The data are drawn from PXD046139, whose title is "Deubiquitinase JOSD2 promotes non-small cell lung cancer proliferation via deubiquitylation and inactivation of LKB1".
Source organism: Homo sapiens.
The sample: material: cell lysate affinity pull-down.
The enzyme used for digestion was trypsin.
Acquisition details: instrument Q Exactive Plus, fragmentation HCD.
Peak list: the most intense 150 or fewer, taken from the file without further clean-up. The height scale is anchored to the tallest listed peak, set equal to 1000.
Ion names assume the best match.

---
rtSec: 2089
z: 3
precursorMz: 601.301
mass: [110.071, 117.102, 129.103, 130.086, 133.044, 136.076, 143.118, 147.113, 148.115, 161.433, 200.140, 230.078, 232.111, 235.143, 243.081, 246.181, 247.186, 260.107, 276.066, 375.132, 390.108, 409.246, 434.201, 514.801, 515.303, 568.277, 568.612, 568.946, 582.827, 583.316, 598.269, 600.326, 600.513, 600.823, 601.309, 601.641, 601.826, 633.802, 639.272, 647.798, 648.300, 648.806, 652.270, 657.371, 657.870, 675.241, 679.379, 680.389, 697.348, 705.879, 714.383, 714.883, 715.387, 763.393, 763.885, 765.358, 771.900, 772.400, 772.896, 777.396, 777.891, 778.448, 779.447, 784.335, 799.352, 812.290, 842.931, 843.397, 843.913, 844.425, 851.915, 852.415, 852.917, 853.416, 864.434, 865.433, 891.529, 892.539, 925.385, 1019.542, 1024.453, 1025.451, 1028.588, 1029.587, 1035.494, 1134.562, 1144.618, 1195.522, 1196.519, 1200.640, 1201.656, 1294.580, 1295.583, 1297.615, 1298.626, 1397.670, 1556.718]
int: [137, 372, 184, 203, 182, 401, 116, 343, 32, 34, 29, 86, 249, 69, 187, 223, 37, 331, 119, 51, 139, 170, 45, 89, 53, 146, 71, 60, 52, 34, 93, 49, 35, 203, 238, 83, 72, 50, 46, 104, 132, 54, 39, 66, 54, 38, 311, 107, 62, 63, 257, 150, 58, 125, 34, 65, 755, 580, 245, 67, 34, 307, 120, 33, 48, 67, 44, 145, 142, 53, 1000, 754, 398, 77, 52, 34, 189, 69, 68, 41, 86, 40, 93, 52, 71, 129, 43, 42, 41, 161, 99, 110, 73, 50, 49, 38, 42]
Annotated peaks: y_1 147.113, y_2 246.181, y_3 409.246, y_6 679.379, y_7 778.448, y_8 891.529, y_9 1028.588, y_9++ 514.801, y_11 1200.640, y_12++ 657.371, y_13++ 714.383, y_14++ 771.900, y_15++ 851.915, y_15+++ 568.277, b_2 260.107, b_3 375.132, b_9 1024.453, b_12 1294.580, b_12++ 647.798, b_14 1556.718, y_1-H2O 129.103, y_1-NH3 130.086, y_13-NH3++ 705.879, y_14-NH3++ 763.393, y_15-NH3++ 843.397, a_2 232.111, int. DN 230.078, int. C[Carbamidomethyl]D 276.066, int. C[Carbamidomethyl]DN 390.108, int. GNVY 434.201, H immonium 110.071, C(cam) immonium 133.044, Y immonium 136.076, y_1 isotope 148.115, y_2 isotope 247.186, y_9++ isotope 515.303, y_15+++ isotope 568.612, y_15+++ 2nd isotope 568.946, b_12++ isotope 648.300, b_12++ 2nd isotope 648.806, y_12++ isotope 657.870, y_6 isotope 680.389, y_13++ isotope 714.883, y_13++ 2nd isotope 715.387, y_14++ isotope 772.400, y_14++ 2nd isotope 772.896, y_7 isotope 779.447, y_15++ isotope 852.415, y_15++ 2nd isotope 852.917, y_15++ 3rd isotope 853.416, y_8 isotope 892.539, b_9 isotope 1025.451, y_9 isotope 1029.587, b_12 isotope 1295.583
Possible identities:
1. VC[Carbamidomethyl]DNLGDHLVGNVYVK (confidence 0.99)
PTMs: carbamidomethylation on C2 | Chemical formula: C78H124N22O25S | Monoisotopic mass: 1800.8829 Da | Bonds covered: 13 of 15 | Precursor neutral mass: 1800.881 Da | Peptide ends: one end was not made by the enzyme